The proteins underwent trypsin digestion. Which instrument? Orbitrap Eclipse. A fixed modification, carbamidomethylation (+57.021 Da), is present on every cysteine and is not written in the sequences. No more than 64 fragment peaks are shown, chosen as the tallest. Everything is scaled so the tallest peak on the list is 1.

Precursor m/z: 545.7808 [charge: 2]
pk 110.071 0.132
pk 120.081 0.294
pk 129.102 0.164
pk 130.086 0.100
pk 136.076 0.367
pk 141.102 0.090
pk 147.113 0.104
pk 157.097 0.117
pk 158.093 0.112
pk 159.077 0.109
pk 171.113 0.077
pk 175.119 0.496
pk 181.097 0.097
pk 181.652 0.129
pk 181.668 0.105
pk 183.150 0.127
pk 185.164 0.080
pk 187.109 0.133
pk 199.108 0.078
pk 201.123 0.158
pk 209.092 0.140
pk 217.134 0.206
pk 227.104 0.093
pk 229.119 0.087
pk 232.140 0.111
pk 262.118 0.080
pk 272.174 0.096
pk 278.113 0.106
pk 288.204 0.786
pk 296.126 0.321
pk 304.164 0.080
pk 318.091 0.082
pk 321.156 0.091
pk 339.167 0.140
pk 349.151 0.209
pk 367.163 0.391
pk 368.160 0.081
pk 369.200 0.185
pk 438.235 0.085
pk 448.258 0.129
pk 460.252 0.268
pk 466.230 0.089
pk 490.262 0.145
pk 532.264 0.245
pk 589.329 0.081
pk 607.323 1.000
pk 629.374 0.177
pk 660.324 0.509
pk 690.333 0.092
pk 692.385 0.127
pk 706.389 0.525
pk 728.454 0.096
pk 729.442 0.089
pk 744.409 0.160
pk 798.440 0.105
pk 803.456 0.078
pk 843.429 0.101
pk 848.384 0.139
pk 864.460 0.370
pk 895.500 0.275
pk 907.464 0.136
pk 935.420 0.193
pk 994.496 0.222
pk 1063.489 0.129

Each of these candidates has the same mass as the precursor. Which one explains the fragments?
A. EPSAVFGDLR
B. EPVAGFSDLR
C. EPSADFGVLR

A, peptide EPSAVFGDLR.

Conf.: high, 99%
Annotated peaks: y1 at 175.119 | y2 at 288.204 | y4 at 460.252 | y5 at 607.323 | y5^2 at 304.164 | y6 at 706.389 | y8 at 864.460 | b2 at 227.104 | y1-NH3 at 158.093 | b2-H2O at 209.092 | b3-H2O at 296.126 | b4-H2O at 367.163 | b5-H2O at 466.230 | a2 at 199.108 | int(SA) at 159.077 | int(AV) at 171.113 | int(DL-CO) at 201.123 | int(DL) at 229.119 | imm F at 120.081